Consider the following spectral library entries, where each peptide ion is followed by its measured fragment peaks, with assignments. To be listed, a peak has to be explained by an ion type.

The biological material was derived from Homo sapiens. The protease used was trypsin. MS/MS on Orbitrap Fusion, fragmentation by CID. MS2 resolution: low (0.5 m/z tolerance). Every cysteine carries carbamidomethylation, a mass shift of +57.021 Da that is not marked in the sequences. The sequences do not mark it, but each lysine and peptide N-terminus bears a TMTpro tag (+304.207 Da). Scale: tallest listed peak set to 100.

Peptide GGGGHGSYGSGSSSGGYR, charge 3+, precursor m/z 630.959
335.7;24 (b5++)
364.3;32 (b6++)
407.7;28 (b7++)
489.5;8 (b8++)
517.9;17 (b9++)
533.2;18 (b4)
552.3;9 (b10-H2O++)
561.4;10 (b10++)
580.8;10 (b11-H2O++)
590.1;14 (b11++)
625.2;100 (precursor-H2O+++)
713.3;7 (y7)
770.4;8 (y8)
857.3;12 (y9)
914.4;27 (y10)
915.3;11 (y10 iso1)
1077.5;12 (y11)
1078.6;7 (y11 iso1)
1221.6;9 (y13)
Chance of being right: 99%